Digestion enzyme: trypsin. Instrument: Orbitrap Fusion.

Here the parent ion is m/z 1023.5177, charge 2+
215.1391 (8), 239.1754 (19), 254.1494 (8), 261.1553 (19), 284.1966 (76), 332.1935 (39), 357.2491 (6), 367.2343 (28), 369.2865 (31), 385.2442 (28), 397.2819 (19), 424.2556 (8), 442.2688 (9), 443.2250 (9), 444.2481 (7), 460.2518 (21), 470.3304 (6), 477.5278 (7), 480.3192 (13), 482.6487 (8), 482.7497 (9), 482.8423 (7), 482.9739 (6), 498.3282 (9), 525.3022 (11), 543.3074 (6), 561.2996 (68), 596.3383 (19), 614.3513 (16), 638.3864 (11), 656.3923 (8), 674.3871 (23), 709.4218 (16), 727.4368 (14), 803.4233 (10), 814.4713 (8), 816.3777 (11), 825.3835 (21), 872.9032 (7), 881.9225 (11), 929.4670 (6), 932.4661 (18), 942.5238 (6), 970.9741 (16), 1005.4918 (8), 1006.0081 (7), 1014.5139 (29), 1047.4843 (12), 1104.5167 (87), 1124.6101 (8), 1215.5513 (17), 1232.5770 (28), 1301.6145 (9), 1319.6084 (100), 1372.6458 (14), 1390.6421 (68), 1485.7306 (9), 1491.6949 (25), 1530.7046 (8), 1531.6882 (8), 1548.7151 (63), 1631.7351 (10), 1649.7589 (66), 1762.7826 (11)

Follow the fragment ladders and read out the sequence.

The precursor at m/z 1023.5177 with charge 2+ has a neutral mass of 2045.021 Da.

Reading the y ions from the C-terminus, with water plus a proton (19.018) as the start:
y2 261.1553: +242.1375 = a gap that could be E + L/I, or K + N
y3 332.1935: +71.0382 = A
y4 460.2518: +128.0583 = Q
y5 561.2996: +101.0478 = T
y6 674.3871: +113.0875 = L/I
y7 803.4233: +129.0362 = E
y8 932.4661: +129.0428 = E
y9 1047.4843: +115.0182 = D
y10 1104.5167: +57.0324 = G
y11 1232.5770: +128.0603 = Q
y12 1319.6084: +87.0314 = S
y13 1390.6421: +71.0337 = A
y14 1491.6949: +101.0528 = T
y15 1548.7151: +57.0202 = G
y16 1649.7589: +101.0438 = T
Gap between the last y ion and the whole peptide (MH+): 396.27 = residues left unassigned

b ladder (N-terminus first), start = proton (1.007):
b? 284.1966: +283.1893 = residues left unassigned
b? 397.2819: +113.0853 = L/I
b? 498.3282: +101.0463 = T
b? 656.3923: +158.0641 = a gap that could be A + S, or G + T
b? 727.4368: +71.0445 = A
b? 814.4713: +87.0345 = S
b? 942.5238: +128.0525 = Q
b? 1372.6458: +430.1220 = residues left unassigned
b? 1485.7306: +113.0848 = L/I

The steps fix [283.1893 Da]LTGTASQGDEELTQA[242.1375 Da], where a mass stands for residues that they leave open. Mass does not tell L from I, so L stands for either.

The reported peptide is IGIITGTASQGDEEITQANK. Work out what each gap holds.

283.1893 = IGI (calculated 283.190)
242.1375 = NK (calculated 242.138)
Total: 2045.028 Da calculated, 2045.021 Da from the precursor.

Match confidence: 99%
Fragment matches: 261.1553 (y2); 332.1935 (y3); 460.2518 (y4); 561.2996 (y5); 674.3871 (y6); 803.4233 (y7); 932.4661 (y8); 1047.4843 (y9); 1104.5167 (y10); 1232.5770 (y11); 1319.6084 (y12); 1390.6421 (y13); 1491.6949 (y14); 1548.7151 (y15); 1649.7589 (y16); 825.3835 (y16++); 881.9225 (y17++); 284.1966 (b3); 397.2819 (b4); 498.3282 (b5); 656.3923 (b7); 727.4368 (b8); 814.4713 (b9); 942.5238 (b10); 1372.6458 (b14); 1485.7306 (b15); 443.2250 (y4-NH3); 1215.5513 (y11-NH3); 1530.7046 (y15-H2O); 1531.6882 (y15-NH3); 1631.7351 (y16-H2O); 816.3777 (y16-H2O++); 929.4670 (y18-H2O++); 480.3192 (b5-H2O); 638.3864 (b7-H2O); 709.4218 (b8-H2O); 369.2865 (a4); 470.3304 (a5); 1014.5139 (prec-H2O++); 215.1391 (int. IT); 385.2442 (int. GIIT)